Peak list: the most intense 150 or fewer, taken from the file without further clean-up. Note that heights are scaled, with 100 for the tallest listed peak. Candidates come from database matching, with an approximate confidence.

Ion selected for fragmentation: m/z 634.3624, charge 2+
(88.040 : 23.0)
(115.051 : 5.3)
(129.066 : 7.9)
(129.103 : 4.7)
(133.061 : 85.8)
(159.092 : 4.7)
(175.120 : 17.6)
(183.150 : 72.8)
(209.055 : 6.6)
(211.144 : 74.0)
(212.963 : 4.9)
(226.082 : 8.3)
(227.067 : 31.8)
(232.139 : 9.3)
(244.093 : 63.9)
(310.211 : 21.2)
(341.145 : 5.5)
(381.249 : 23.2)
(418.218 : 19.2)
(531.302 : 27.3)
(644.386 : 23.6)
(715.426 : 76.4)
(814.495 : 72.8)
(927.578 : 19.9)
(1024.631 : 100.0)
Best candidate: DQPLVAILWGR
Certainty: high
PTMs: none
Backbone bonds with an ion: 9 of 10
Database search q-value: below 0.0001
Peak identities:
a1: 88.040
immonium W: 159.092
y1: 175.120
PL-CO internal: 183.150
PL internal: 211.144
b2-H2O: 226.082
b2-NH3: 227.067
y2: 232.139
b2: 244.093
PLV internal: 310.211
b3: 341.145
PLVA internal: 381.249
y3: 418.218
y4: 531.302
y5: 644.386
y6: 715.426
y7: 814.495
y8: 927.578
y9: 1024.631

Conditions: The biological material was derived from Microbacterium sp. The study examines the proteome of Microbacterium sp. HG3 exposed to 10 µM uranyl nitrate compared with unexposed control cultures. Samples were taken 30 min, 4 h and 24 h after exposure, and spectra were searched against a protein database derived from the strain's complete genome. The digest was prepared with trypsin. The mass spectrometer used for acquisition was Q Exactive HF.